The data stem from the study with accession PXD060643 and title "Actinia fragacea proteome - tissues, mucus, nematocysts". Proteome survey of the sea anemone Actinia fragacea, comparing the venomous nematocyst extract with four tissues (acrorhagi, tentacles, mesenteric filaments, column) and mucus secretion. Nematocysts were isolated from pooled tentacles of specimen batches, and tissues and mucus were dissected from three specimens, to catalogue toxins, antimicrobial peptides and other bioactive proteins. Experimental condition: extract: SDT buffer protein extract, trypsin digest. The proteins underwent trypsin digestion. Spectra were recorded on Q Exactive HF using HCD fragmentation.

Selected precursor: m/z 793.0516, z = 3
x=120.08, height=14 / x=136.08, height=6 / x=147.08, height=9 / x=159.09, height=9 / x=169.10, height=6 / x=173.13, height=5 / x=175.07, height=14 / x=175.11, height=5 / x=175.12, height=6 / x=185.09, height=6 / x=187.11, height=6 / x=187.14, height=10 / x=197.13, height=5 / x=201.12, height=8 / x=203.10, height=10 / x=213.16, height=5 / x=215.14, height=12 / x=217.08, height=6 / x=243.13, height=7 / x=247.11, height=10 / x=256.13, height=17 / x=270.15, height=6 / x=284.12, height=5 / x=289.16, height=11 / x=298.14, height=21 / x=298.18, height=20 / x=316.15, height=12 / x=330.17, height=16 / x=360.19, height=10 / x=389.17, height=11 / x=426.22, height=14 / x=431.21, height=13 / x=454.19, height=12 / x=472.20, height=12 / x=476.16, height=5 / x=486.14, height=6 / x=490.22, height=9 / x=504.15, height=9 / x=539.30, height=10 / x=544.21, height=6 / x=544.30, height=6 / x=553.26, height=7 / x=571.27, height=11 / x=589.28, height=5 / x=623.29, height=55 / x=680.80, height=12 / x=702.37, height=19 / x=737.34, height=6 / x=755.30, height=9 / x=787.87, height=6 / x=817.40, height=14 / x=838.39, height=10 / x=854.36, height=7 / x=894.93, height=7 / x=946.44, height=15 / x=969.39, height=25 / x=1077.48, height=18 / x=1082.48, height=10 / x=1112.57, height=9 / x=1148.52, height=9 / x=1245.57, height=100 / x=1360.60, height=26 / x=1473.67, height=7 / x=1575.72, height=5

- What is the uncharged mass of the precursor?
  2376.133 Da, the result of (m/z minus 1.00728) times 3.

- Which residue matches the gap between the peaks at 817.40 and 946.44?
  gap=129.04; residue=glutamate (E); residue mass=129.04

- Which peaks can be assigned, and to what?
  [(175.12, "y1"), (289.16, "y2"), (426.22, "y3"), (539.30, "y4"), (817.40, "y6"), (946.44, "y7"), (1077.48, "y8"), (1148.52, "y9"), (1245.57, "y10"), (623.29, "y10^2+"), (1360.60, "y11"), (680.80, "y11^2+"), (1473.67, "y12"), (737.34, "y12^2+"), (787.87, "y13^2+"), (838.39, "y14^2+"), (894.93, "y15^2+"), (175.07, "b2"), (389.17, "b4"), (490.22, "b5"), (589.28, "b6"), (702.37, "b7"), (256.13, "b3-18"), (472.20, "b5-18"), (571.27, "b6-18"), (147.08, "a2"), (169.10, "internal-PA"), (173.13, "internal-TV-28"), (175.11, "internal-TT-28"), (185.09, "internal-TT-18"), (187.11, "internal-SV"), (187.14, "internal-IT-28"), (197.13, "internal-IT-18"), (201.12, "internal-TV"), (203.10, "internal-TT"), (213.16, "internal-VI"), (215.14, "internal-IT"), (217.08, "internal-DT"), (284.12, "internal-DPA"), (298.14, "internal-VDT-18"), (316.15, "internal-VDT"), (330.17, "internal-TLD"), (431.21, "internal-TTLD"), (544.21, "internal-PAMED"), (136.08, "Imm-Y")]

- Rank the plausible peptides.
  SSVDTVITTLDPAMEDYLHNR, probability 99%

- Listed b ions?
  b2, b4, b5, b6 and b7.

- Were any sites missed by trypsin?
  Count: 0.

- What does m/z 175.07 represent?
  m/z: 175.07 | Ion: b2 | Description: the first 2 residues (SS), charge 1+